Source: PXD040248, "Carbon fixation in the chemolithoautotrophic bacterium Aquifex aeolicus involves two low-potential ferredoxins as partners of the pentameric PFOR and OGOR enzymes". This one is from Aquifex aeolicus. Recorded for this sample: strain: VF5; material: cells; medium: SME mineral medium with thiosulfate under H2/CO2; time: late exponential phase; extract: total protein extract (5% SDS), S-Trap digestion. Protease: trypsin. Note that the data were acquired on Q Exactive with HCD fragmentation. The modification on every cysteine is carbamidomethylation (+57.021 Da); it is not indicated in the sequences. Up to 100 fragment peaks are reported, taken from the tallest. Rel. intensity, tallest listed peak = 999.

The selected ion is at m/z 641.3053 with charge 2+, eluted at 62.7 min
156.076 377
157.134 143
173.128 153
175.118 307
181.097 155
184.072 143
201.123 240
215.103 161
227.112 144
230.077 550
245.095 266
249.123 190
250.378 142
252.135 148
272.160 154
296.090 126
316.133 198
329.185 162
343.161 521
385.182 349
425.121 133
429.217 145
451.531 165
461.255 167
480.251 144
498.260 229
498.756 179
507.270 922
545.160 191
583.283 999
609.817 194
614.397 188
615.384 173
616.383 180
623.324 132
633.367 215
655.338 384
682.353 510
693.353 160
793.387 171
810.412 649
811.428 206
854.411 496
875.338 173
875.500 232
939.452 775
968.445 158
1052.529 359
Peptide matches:
#1 NDLEQVGYTSR (confident)
Mods: none; Elemental formula: C53H84N16O21; Mass error: -2.8 ppm; Share of listed intensity explained: 37%; Bonds covered: 6 of 10; Taxon: Aquifex aeolicus
Assignments: y(1)+ 175.118, b(2)+ 230.077, b(3)+ 343.161, y(5)+ 583.283, y(6)+ 682.353, y(7)-NH3+ 793.387, y(7)+ 810.412, y(8)+ 939.452, y(9)+ 1052.529